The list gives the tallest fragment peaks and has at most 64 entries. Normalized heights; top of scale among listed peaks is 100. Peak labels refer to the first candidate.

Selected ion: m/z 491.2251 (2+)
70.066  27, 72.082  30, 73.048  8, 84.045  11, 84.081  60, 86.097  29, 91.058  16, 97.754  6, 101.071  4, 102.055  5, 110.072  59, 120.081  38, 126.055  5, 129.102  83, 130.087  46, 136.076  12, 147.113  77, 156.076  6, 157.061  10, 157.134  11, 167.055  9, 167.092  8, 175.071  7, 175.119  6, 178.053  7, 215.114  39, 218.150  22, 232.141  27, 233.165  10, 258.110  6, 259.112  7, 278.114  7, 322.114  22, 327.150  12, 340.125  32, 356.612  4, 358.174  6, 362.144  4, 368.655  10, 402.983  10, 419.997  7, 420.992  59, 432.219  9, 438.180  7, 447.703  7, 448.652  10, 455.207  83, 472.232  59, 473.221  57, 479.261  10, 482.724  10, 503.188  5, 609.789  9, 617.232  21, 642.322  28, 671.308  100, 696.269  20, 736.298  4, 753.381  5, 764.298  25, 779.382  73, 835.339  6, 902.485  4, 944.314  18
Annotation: {"129.102": "y1-H2O", "147.113": "y1", "779.382": "y6", "84.081": "imm K-NH3", "110.072": "imm H", "130.087": "y1-NH3", "120.081": "imm F", "340.125": "b3", "642.322": "y5", "764.298": "b6", "218.150": "y2", "322.114": "b3-H2O", "617.232": "b5", "136.076": "imm Y", "479.261": "y4", "447.703": "y7(2+)", "175.071": "a2", "835.339": "b7", "503.188": "b4"}
Candidate sequences:
#1 SDHYNFAK - 0.99
PTMs: none; Precursor mass error: +0.5 ppm; Precursor neutral mass: 980.436 Da; Order not shown by the fragments: none

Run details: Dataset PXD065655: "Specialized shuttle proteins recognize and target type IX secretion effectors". Biological source: Flavobacterium johnsoniae. Experimental condition: strain: CJ1827 (streptomycin-resistant derivative of ATCC 17061); material: cell lysate; medium: Casitone Yeast Extract (CYE); extract: anti-GFP co-immunoprecipitation after DSSO cross-linking. Digestion was done with trypsin. Instrument | Q Exactive Plus. Fragments with a clear isotope pattern were recalculated as singly charged ions.